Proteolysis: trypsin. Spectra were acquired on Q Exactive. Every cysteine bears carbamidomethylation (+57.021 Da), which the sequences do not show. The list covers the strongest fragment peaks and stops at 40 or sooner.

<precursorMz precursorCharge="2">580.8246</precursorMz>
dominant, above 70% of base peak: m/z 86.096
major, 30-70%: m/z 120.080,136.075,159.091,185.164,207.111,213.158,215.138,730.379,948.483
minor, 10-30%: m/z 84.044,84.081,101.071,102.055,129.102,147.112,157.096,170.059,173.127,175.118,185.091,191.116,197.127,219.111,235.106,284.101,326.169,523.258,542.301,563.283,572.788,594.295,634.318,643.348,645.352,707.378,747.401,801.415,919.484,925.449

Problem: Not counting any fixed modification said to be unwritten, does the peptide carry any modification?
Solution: None.

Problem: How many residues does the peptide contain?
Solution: 11 residues in total.

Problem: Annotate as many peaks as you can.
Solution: y1 at 175.118, y5 at 542.301, y6 at 643.348, y7 at 730.379, y8 at 801.415, y9 at 948.483, b2 at 213.158, a2 at 185.164, internal FA-CO at 191.116, internal PV at 197.127, internal FA at 219.111, Imm-L/I at 86.096, Imm-F at 120.080

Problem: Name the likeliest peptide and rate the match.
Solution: {"LVFASTGPVNR": "high"}